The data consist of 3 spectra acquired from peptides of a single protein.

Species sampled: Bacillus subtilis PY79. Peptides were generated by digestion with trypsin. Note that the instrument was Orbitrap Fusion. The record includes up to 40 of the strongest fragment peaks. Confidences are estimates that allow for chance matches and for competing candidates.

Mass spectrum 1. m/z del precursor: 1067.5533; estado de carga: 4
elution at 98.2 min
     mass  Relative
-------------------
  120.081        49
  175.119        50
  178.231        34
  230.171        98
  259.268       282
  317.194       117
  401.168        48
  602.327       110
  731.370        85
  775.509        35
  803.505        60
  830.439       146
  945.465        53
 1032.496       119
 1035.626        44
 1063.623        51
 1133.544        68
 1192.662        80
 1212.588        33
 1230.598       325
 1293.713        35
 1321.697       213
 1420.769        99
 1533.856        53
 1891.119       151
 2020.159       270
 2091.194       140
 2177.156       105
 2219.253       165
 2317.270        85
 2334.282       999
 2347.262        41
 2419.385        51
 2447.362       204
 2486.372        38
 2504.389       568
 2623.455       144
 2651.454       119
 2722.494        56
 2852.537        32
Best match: [+229.1629]-EK[+229.1629]SPYEEVLK[+229.1629]EAQDLGFAEADPTSDVEGLDAAR
Estimated confidence: near certain
Marked peaks: imm F = 120.081, y1 = 175.119, tag ion = 230.171, y3 = 317.194, internal-DPTS = 401.168, y6 = 602.327, y7 = 731.370, a3 = 775.509, b3 = 803.505, y8 = 830.439, y9 = 945.465, y10 = 1032.496, a5 = 1035.626, b5 = 1063.623, y11 = 1133.544, b6 = 1192.662, y12-H2O = 1212.588, y12 = 1230.598, a7 = 1293.713, b7 = 1321.697, b8 = 1420.769, b9 = 1533.856, b10 = 1891.119, b11 = 2020.159, b12 = 2091.194, b13 = 2219.253, b14-NH3 = 2317.270, b14 = 2334.282, a15 = 2419.385, b15 = 2447.362, b16-H2O = 2486.372, b16 = 2504.389, a17 = 2623.455, b17 = 2651.454, b18 = 2722.494

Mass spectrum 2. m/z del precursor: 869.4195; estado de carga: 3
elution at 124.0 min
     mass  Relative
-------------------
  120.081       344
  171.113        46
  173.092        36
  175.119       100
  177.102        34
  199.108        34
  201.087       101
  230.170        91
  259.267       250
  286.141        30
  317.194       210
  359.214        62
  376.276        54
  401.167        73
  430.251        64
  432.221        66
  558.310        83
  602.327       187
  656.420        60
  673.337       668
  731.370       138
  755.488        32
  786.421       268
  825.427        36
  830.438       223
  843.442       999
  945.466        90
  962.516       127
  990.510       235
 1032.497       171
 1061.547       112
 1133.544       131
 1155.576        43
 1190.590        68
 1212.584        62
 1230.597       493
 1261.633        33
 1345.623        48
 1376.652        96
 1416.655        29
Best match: [+229.1629]-EAQDLGFAEADPTSDVEGLDAAR
Estimated confidence: near certain
Marked peaks: imm F = 120.081, internal-LG = 171.113, internal-AE-CO = 173.092, y1 = 175.119, internal-PT = 199.108, internal-AE = 201.087, tag ion = 230.170, internal-DLG = 286.141, y3 = 317.194, b1 = 359.214, internal-DPTS = 401.167, b2 = 430.251, y4 = 432.221, b3 = 558.310, y6 = 602.327, b4 = 673.337, y7 = 731.370, b5 = 786.421, b6-H2O = 825.427, y8 = 830.438, b6 = 843.442, y9 = 945.466, a7 = 962.516, b7 = 990.510, y10 = 1032.497, b8 = 1061.547, y11 = 1133.544, b9 = 1190.590, y12-H2O = 1212.584, y12 = 1230.597, b10 = 1261.633, y13 = 1345.623, b11 = 1376.652, y14 = 1416.655

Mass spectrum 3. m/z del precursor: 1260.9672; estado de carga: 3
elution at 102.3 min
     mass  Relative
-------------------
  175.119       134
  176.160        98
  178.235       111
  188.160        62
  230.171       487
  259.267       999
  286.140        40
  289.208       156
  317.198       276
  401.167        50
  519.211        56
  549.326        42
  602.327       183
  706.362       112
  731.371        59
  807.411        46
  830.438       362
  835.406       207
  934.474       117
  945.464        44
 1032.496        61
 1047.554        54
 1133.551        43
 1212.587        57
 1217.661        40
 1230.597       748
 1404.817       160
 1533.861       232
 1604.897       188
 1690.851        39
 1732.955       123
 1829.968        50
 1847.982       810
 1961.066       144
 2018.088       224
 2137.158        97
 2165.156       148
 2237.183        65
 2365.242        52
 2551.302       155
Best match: [+229.1629]-SPYEEVLK[+229.1629]EAQDLGFAEADPTSDVEGLDAAR
Estimated confidence: near certain
Marked peaks: y1 = 175.119, tag ion = 230.171, internal-DLG = 286.140, a1 = 289.208, internal-DPTS = 401.167, internal-PYEE = 519.211, a3 = 549.326, y6 = 602.327, b4 = 706.362, y7 = 731.371, a5 = 807.411, y8 = 830.438, b5 = 835.406, b6 = 934.474, y9 = 945.464, y10 = 1032.496, b7 = 1047.554, y11 = 1133.551, y12-H2O = 1212.587, y12 = 1230.597, b8 = 1404.817, b9 = 1533.861, b10 = 1604.897, b11 = 1732.955, b12-H2O = 1829.968, b12 = 1847.982, b13 = 1961.066, b14 = 2018.088, a15 = 2137.158, b15 = 2165.156, b17 = 2365.242, b19 = 2551.302

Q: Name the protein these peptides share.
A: Homoserine dehydrogenase (hom, P19582).

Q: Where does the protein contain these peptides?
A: EKSPYEEVLKEAQDLGFAEADPTSDVEGLDAAR (172-204), SPYEEVLKEAQDLGFAEADPTSDVEGLDAAR (174-204), EAQDLGFAEADPTSDVEGLDAAR (182-204).

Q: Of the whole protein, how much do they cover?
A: Together they cover 33 out of 433 residues (8%).